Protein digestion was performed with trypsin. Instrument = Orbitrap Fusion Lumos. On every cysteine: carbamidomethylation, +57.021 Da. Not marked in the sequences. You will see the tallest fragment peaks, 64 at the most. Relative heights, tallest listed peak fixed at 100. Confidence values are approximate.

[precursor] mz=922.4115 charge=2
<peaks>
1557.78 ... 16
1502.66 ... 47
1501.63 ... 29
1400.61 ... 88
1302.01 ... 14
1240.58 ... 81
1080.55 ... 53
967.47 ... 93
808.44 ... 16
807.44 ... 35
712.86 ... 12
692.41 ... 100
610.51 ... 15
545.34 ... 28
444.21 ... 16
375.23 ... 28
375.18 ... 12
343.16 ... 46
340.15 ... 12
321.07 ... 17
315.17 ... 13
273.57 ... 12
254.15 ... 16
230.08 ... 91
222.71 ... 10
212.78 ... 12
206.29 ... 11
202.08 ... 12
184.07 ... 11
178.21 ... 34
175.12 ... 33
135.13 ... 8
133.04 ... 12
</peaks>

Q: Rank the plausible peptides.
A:
- NDLTCCLCDFGLSLR	0.99

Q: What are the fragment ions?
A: 133.04 (immonium C(cam)); 175.12 (y1); 202.08 (a2); 230.08 (b2); 315.17 (a3); 321.07 (int CC); 343.16 (b3); 375.23 (y3); 444.21 (b4); 545.34 (y5); 692.41 (y6); 807.44 (y7); 967.47 (y8); 1080.55 (y9); 1240.58 (y10); 1400.61 (y11); 1501.63 (y12)

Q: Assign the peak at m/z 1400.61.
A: m/z 1400.61: y11, the last 11 residues (CCLCDFGLSLR), charge 1+.

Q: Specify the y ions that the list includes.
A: y1, y3, y5, y6, y7, y8, y9, y10, y11 and y12.

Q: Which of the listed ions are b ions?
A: b2, b3 and b4.

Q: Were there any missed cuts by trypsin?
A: Missed cleavages: none.